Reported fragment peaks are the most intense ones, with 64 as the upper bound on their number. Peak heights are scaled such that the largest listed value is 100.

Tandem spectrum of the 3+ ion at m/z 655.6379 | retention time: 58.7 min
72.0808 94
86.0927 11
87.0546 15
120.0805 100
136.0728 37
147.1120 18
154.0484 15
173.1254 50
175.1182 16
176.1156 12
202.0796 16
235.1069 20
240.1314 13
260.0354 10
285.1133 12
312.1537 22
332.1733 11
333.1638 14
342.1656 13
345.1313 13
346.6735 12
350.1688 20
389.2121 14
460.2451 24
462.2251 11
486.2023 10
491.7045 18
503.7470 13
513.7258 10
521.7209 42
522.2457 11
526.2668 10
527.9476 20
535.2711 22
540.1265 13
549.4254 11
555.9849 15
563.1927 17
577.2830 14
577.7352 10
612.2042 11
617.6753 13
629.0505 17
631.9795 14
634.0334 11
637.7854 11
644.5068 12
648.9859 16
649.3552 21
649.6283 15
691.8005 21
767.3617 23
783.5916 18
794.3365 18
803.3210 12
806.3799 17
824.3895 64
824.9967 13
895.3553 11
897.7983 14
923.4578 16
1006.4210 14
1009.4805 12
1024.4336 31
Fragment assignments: 175.12 (y1 +R), 389.21 (y3 +VD), 460.25 (y4 +A), 767.36 (y7 +GSY), 824.39 (y8 +G), 923.46 (y9 +V), 462.23 (y9(2+)), 235.11 (b2 +FS), 794.34 (b7), 346.67 (y6-H2O(2+)), 806.38 (y8-H2O), 503.75 (y10-H2O(2+)), 577.28 (y11-H2O(2+)), 1024.43 (b9-H2O), 649.63 (precursor-H2O(3+)), 202.08 (internal GGS), 350.17 (internal TFT), 72.08 (imm(V)), 87.05 (imm(N)), 120.08 (imm(F)), 136.07 (imm(Y))
Proposed sequence: FSTNENTFTVGGSYAVDR
Reliability: high
Also possible: none found
PTMs: none; Formula: C85H125N23O31; Calculated mass: 1963.8912 Da; Mass error: +0.3 ppm; Matched intensity: 47%

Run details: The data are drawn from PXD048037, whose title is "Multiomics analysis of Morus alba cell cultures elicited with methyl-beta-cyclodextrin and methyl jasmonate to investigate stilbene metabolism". The material is from Morus alba. Experimental condition: material: suspension culture cells; extract: total protein, phenol extraction, tryptic digest. Digestion enzyme: trypsin. Note that the data were acquired on 6550 iFunnel Q-TOF LC/MS with CID fragmentation.